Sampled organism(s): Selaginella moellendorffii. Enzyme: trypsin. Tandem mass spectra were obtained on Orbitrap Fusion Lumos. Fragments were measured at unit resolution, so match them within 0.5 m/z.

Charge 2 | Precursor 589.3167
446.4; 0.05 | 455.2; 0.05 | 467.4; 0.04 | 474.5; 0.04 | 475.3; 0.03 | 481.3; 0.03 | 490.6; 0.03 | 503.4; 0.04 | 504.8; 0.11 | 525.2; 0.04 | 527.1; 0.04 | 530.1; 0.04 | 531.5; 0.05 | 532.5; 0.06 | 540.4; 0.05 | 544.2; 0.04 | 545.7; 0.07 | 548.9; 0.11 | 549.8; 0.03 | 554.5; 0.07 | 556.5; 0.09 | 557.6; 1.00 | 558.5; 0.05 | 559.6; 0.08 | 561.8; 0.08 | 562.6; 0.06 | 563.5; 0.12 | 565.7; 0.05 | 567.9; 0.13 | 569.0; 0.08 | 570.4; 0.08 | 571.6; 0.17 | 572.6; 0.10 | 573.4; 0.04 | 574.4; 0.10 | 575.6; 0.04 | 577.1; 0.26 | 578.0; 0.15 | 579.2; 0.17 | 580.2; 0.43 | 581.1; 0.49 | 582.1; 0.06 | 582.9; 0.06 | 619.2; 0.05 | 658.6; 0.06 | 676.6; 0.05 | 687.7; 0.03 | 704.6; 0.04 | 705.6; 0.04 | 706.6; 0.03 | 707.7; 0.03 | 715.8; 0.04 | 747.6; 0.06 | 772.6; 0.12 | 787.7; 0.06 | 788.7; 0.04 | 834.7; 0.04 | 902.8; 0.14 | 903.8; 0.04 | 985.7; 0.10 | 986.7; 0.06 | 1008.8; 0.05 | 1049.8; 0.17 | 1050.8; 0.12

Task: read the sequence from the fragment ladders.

Precursor m/z = 589.3167, charge = 2+, neutral mass = 1176.619 Da.

Start at 19.018 (water plus a proton) and follow the y series from the C-terminus:
y(n) 446.4: +427.4 = a gap, not read here
y(n) 559.6: +113.2 = L/I
y(n) 658.6: +99.0 = V
y(n) 787.7: +129.1 = E
y(n) 902.8: +115.1 = D
y(n) 1049.8: +147.0 = maybe F, or M(+15.99)
Spacing between the final y ion and MH+: 127.8 = K/Q

Result: (K/Q)[gap 147.0]DEVL[gap 427.4], incomplete where a mass is shown. I and L are not distinguished.

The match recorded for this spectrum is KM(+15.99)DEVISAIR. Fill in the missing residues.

M(+15.99) weighs 147.035, for the gap of 147.0.
SAIR weighs 427.254, for the gap of 427.4.
Whole peptide: calculated 1176.617 Da, measured 1176.619.

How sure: 99%
Identified fragments: 580.2 = precursor-H2O++, 1049.8 = y(9), 902.8 = y(8), 1050.8 = y(9) isotope, 985.7 = b(9)-H2O, 559.6 = y(5), 658.6 = y(6), 787.7 = y(7), 446.4 = y(4), 503.4 = b(4)-NH3, 903.8 = y(8) isotope